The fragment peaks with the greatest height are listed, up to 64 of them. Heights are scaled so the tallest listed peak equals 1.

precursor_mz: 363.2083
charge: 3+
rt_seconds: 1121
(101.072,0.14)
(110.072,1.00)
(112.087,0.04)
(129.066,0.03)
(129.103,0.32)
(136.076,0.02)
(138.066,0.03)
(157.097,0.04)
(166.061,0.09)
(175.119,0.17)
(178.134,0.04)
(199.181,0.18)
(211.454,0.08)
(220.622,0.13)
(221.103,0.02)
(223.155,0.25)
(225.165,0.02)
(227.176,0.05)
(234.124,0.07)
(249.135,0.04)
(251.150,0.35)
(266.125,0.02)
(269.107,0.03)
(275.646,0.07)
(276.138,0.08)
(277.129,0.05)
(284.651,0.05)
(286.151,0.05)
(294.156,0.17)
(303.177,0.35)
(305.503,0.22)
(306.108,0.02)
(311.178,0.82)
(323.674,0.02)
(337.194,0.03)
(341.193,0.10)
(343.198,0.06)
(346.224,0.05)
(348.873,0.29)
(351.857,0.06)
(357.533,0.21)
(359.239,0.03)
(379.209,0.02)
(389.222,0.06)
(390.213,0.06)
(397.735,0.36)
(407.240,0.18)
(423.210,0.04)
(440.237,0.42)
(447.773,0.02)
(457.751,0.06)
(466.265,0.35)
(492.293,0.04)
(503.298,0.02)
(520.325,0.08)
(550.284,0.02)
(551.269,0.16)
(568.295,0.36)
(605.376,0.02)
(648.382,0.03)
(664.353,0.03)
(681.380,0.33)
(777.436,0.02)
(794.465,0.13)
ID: (+43.01)-LHLIQHQR
Confidence: moderate
Runners-up: (+43.01)-IHLIQHQR, very low
Annotation, assuming the first:
110.072 → imm H
311.178 → y7(3+)
440.237 → y3
568.295 → y4
397.735 → y6(2+)
251.150 → int(HL)
303.177 → y2
466.265 → y7(2+)
681.380 → y5
129.103 → a1
223.155 → int(HL-28)
357.533 → p-17(3+)
199.181 → int(LI-28)
407.240 → b3
294.156 → b2
175.119 → y1
551.269 → y4-17
101.072 → imm Q
794.465 → y6
220.622 → y3(2+)
341.193 → y5(2+)
276.138 → y4-17(2+)
520.325 → b4
457.751 → y7-17(2+)
389.222 → y6-17(2+)
286.151 → y2-17
284.651 → y4(2+)
227.176 → int(LI)
492.293 → int(HLIQ)
157.097 → b1
112.087 → imm R-17
423.210 → y3-17
664.353 → y5-17
648.382 → b5
550.284 → y4-18
266.125 → int(QH)
777.436 → y6-17
379.209 → int(IQH)

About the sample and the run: The sample was prepared from Homo sapiens. Conditions of this sample: strain: U2OS; material: cells; method: Q Exactive HF; fraction: F6. The proteins were cleaved with trypsin. Acquired with HCD fragmentation.